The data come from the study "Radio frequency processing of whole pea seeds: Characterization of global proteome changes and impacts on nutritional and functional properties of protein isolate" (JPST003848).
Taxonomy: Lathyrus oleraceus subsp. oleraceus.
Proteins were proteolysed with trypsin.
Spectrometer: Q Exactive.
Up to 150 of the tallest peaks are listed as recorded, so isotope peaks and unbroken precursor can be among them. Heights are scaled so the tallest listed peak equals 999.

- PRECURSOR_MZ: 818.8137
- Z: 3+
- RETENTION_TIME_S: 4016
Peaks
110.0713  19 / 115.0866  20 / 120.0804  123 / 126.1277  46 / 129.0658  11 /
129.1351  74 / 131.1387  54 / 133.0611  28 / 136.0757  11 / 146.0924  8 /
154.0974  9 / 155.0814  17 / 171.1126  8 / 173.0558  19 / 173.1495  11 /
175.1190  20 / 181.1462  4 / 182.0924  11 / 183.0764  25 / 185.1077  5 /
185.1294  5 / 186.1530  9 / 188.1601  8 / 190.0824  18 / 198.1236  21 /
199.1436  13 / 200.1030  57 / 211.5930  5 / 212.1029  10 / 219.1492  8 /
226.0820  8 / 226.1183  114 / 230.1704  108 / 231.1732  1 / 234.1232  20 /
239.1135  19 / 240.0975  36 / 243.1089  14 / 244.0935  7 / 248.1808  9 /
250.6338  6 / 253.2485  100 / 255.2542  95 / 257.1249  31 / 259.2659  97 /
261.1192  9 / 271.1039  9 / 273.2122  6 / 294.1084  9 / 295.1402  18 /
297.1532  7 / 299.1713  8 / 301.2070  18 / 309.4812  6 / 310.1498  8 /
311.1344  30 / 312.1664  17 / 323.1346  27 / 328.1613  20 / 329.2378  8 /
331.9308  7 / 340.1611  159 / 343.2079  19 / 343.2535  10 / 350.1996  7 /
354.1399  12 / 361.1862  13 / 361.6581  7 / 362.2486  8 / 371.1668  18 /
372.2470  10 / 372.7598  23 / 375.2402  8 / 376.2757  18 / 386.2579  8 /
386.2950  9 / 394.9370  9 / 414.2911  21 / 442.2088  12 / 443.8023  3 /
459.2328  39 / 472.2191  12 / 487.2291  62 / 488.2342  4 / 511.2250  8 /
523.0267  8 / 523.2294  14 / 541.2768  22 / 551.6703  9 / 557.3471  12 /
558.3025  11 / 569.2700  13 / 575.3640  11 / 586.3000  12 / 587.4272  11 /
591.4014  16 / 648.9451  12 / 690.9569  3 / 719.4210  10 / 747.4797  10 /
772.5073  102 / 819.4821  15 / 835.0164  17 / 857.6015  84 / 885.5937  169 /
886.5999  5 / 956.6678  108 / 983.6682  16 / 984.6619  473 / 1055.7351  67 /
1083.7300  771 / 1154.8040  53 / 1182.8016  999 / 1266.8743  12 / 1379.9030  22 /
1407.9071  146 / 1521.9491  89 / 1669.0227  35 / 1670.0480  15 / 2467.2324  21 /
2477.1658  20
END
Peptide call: [+229.1629]-K[+229.1629]GQLVVVPQNFVVAQQAGN (confidence 0.99)
Explained intensity: 77% | Organism: Pisum sativum | Cleavage: one end was not made by the enzyme | Residues the ladder does not order: G2-Q3, P8-Q9, V12-Q16
Identified fragments: 120.0804 immonium F; 126.1277 reporter; 129.0658 int. AG; 129.1351 reporter; 131.1387 reporter; 133.0611 y1; 171.1126 int. VA; 173.0558 y2-NH3; 190.0824 y2; 198.1236 int. PQ-CO; 199.1436 int. VV; 200.1030 int. AQ; 226.1183 int. PQ; 230.1704 intact tag; 231.1732 intact tag isotope; 243.1089 y3-H2O; 244.0935 y3-NH3; 257.1249 int. QQ; 261.1192 y3; 299.1713 int. GQL; 328.1613 int. AQQ; 340.1611 int. PQN; 361.1862 int. NFV; 371.1668 y4-H2O; 487.2291 int. PQNF; 488.2342 int. PQNF isotope; 586.3000 int. PQNFV; 587.4272 b1; 772.5073 b3; 835.0164 b11^2+; 857.6015 a4; 885.5937 b4; 886.5999 b4 isotope; 956.6678 a5; 984.6619 b5; 1055.7351 a6; 1083.7300 b6; 1154.8040 a7; 1182.8016 b7; 1407.9071 b9; 1521.9491 b10; 1669.0227 b11